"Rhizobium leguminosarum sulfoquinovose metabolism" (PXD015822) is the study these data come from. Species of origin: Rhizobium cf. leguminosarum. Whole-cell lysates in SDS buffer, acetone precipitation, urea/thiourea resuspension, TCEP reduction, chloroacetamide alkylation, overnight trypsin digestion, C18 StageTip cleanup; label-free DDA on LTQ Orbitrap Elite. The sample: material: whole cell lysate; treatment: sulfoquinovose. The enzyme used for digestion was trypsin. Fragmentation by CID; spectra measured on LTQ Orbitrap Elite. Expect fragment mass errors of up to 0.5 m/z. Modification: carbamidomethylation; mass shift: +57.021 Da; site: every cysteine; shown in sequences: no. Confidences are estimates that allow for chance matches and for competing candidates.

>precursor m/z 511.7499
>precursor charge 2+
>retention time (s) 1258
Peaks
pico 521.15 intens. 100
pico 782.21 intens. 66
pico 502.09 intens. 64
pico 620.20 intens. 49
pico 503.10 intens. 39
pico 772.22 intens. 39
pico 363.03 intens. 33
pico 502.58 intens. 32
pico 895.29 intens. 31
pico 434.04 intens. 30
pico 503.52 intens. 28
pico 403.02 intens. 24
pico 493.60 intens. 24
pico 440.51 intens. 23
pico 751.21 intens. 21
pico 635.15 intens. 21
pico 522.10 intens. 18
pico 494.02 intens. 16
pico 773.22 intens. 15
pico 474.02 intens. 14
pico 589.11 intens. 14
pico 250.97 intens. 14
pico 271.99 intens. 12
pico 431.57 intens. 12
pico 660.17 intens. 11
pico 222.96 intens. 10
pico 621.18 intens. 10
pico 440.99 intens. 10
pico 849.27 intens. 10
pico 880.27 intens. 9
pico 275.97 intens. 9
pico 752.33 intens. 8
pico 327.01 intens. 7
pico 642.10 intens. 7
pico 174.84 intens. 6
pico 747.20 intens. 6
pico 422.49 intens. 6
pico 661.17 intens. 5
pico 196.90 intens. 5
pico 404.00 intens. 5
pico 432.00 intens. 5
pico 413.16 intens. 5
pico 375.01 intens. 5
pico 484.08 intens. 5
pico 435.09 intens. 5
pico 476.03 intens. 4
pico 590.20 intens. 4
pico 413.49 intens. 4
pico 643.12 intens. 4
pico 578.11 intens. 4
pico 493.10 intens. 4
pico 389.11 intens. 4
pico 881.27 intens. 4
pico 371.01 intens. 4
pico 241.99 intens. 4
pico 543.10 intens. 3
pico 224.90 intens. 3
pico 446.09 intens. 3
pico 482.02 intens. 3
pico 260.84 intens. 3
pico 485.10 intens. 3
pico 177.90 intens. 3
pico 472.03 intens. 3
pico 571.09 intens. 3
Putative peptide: AAEMVSASTR (secure, 99%)
Mods: none
Elemental formula: C40H71N13O16S
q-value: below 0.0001
Measured neutral mass: 1021.485 Da
Annotation: 275.97 = y_2 | 363.03 = y_3 | 434.04 = y_4 | 521.15 = y_5 | 620.20 = y_6 | 751.21 = y_7 | 880.27 = y_8 | 440.51 = y_8²⁺ | 271.99 = b_3 | 403.02 = b_4 | 502.09 = b_5 | 589.11 = b_6 | 660.17 = b_7 | 747.20 = b_8 | 431.57 = y_8-H2O²⁺ | 484.08 = b_5-H2O | 571.09 = b_6-H2O | 642.10 = b_7-H2O | 375.01 = a_4 | 502.58 = prec-H2O²⁺ | 404.00 = b_4 M+1 | 435.09 = y_4 M+1 | 522.10 = y_5 M+1 | 590.20 = b_6 M+1 | 621.18 = y_6 M+1 | 661.17 = b_7 M+1 | 752.33 = y_7 M+1 | 881.27 = y_8 M+1